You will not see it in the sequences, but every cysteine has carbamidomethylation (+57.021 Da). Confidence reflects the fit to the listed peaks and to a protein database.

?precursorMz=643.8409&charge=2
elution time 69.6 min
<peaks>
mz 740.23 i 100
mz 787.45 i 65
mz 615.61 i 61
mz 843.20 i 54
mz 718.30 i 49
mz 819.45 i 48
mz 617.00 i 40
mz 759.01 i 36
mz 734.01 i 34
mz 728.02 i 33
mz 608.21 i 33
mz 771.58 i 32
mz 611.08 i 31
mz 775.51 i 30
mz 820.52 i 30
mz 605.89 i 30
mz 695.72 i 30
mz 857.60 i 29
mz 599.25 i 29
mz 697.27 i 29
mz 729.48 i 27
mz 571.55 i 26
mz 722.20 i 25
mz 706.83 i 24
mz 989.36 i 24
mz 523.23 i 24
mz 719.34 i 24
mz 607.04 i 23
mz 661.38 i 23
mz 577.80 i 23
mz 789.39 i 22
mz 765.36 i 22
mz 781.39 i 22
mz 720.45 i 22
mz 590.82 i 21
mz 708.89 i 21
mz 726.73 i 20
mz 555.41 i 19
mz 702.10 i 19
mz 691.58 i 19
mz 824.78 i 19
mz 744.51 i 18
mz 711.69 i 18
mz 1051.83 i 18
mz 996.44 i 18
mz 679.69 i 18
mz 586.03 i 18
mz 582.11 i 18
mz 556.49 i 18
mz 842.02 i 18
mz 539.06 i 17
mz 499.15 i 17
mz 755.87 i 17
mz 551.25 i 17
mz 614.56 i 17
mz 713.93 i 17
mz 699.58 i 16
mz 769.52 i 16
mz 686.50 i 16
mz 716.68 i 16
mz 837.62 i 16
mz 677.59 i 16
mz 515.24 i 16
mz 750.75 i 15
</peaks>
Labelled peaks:
ion	m/z
y6	661.38
y7	718.30
y8	819.45
y10	989.36
b10	996.44
b6-H2O	551.25
y7 iso1	719.34
y8 iso1	820.52
Sequences that fit:
1) PTVGLTGPLCSGK (90%)
Error: -2.2 ppm
Matched intensity: 14%
Protein: Deoxycytidylate deaminase (SPBC2G2.13c, O43012)
Position in protein: 2-14
Stretches of unproven order: P1-V3, G4-L5, P8-C10, S11-K13

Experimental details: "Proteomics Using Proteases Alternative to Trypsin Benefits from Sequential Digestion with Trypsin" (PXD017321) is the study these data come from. The sample was taken from Schizosaccharomyces pombe OY26. Sample details: strain: oy26; material: whole cell lysate; extract: in-gel digest with AspN. The protease here was Asp-N. Mass spectrometer: LTQ Orbitrap Elite. Fragmentation method: CID. Fragment tolerance: 0.5 m/z.